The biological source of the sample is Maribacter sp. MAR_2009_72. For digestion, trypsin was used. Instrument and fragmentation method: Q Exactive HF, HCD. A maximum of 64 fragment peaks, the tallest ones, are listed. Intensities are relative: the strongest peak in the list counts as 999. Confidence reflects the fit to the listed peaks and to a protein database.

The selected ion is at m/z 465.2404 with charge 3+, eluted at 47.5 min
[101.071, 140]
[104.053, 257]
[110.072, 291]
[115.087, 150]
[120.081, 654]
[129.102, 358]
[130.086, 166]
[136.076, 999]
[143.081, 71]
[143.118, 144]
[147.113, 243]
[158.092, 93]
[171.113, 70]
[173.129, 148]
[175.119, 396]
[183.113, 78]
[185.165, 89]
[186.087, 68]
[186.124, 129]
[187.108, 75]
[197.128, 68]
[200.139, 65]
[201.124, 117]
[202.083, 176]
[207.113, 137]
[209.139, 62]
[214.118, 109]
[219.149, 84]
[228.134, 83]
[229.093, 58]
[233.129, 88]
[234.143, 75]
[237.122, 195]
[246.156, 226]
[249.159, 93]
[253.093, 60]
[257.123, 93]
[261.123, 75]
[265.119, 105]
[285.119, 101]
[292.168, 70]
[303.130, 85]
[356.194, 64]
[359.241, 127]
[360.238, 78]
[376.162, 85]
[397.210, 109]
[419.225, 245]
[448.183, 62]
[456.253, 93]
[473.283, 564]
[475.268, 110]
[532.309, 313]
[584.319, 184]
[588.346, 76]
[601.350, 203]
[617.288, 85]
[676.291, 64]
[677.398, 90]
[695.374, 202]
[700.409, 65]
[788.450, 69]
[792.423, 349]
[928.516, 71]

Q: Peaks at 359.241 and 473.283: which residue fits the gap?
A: They sit 114.042 apart, and that matches asparagine (N) (residue mass 114.043).

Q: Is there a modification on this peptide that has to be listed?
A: No modifications to list.

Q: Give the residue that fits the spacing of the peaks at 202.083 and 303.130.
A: Gap: 101.047 | Match: threonine (T) | Residue mass: 101.048

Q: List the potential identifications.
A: SNTYLDVQNIAR
Est. probability: 99%
Also possible: none

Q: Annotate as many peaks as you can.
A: 101.071: Imm-Q; 136.076: Imm-Y; 158.092: y1-NH3; 175.119: y1; 202.083: b2; 246.156: y2; 285.119: b3-H2O; 303.130: b3; 356.194: internal QNI; 359.241: y3; 448.183: b4-H2O; 456.253: y4-NH3; 473.283: y4; 584.319: y5-NH3; 676.291: b6-H2O; 700.409: y6; 928.516: y8

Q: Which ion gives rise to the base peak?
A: It is Imm-Y at m/z 136.076: the immonium ion of tyrosine.

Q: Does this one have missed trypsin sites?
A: No site was missed.

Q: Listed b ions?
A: b2 and b3.

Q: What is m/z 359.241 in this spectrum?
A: The peak at m/z 359.241 belongs to y3, i.e. the last 3 residues (IAR), charge 1+.